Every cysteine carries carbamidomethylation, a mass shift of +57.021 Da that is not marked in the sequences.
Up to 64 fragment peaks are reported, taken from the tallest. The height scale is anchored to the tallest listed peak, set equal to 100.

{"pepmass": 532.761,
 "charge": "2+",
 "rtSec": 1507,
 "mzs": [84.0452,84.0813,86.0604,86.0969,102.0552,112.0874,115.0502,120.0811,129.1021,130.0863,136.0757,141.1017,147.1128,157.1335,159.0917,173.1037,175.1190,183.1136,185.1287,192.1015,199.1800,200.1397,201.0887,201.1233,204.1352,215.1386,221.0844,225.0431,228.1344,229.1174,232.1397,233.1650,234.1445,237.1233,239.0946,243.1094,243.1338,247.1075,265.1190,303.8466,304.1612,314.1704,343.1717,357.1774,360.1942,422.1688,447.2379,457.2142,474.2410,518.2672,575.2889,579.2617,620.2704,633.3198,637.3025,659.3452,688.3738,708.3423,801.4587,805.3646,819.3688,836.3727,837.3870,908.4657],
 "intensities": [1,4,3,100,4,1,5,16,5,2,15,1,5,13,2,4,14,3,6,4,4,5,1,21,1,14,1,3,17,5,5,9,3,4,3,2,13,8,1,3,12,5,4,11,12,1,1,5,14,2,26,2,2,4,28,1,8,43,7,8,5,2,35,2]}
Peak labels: 175.1190: y1 +R; 232.1397: y2 +G; 360.1942: y3 +Q; 474.2410: y4 +N; 637.3025: y5 +Y; 708.3423: y6 +A; 837.3870: y7 +E; 115.0502: b1 +(carb)-A; 228.1344: b2 +I; 357.1774: b3 +E; 343.1717: y3-17; 457.2142: y4-17; 819.3688: y7-18; 200.1397: a2; 201.0887: int EA; 215.1386: int IE-28; 243.1094: int NQ; 243.1338: int IE; 314.1704: int IEA; 84.0452: imm. E-18; 86.0969: imm. L/I; 102.0552: imm. E; 112.0874: imm. R-17; 136.0757: imm. Y
Best candidate: (carb)-AIEAYNQGR
Estimated confidence: strong
Molecular formula: C44H69N15O16 | Calculated monoisotopic mass: 1063.5047 Da | Intensity explained: 63% | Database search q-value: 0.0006 | Source protein: Neutrophilic granule protein (Ngp, O08692) | Protein positions: 34-42 | Organism: Mus musculus | Observed mass: 1063.507 Da

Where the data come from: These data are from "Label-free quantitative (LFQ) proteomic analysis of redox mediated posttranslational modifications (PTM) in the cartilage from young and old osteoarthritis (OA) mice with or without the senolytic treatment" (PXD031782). Sample origin: Mus musculus. Proteins were subjected to digestion with trypsin. MS used: Q Exactive HF.